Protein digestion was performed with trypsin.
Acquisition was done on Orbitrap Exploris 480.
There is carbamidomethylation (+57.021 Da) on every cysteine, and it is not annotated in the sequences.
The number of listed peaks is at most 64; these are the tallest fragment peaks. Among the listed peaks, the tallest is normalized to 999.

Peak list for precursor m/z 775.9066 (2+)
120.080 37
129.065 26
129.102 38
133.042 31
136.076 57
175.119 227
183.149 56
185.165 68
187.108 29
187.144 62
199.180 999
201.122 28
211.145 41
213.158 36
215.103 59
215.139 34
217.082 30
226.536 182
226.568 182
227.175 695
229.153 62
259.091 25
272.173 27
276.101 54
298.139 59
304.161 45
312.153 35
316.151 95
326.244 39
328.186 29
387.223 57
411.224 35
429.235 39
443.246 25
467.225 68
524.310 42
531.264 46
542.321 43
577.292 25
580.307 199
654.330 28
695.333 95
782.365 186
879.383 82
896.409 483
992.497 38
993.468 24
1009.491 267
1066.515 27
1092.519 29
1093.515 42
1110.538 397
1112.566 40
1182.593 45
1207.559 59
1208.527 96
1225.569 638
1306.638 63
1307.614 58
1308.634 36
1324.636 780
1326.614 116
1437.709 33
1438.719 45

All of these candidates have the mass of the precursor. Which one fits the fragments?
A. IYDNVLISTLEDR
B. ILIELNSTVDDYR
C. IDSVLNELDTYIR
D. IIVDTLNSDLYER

Candidate D.

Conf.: 0.99
Fragment ions: y1 175.119, y2 304.161, y3 467.225, y4 580.307, y5 695.333, y6 782.365, y7 896.409, y8 1009.491, y9 1110.538, y10 1225.569, y11 1324.636, y12 1437.709, b2 227.175, b3 326.244, b5 542.321, y7-NH3 879.383, y9-H2O 1092.519, y9-NH3 1093.515, y10-H2O 1207.559, y10-NH3 1208.527, y11-H2O 1306.638, y11-NH3 1307.614, b5-H2O 524.310, a2 199.180, internal IV-CO 185.165, internal VD-CO 187.108, internal TL-CO 187.144, internal IV 213.158, internal VD 215.103, internal TL 215.139, internal DT 217.082, internal VDT-H2O 298.139, internal VDT 316.151, internal IVD 328.186, internal IVDT 429.235, imm Y 136.076, y12 isotope 1438.719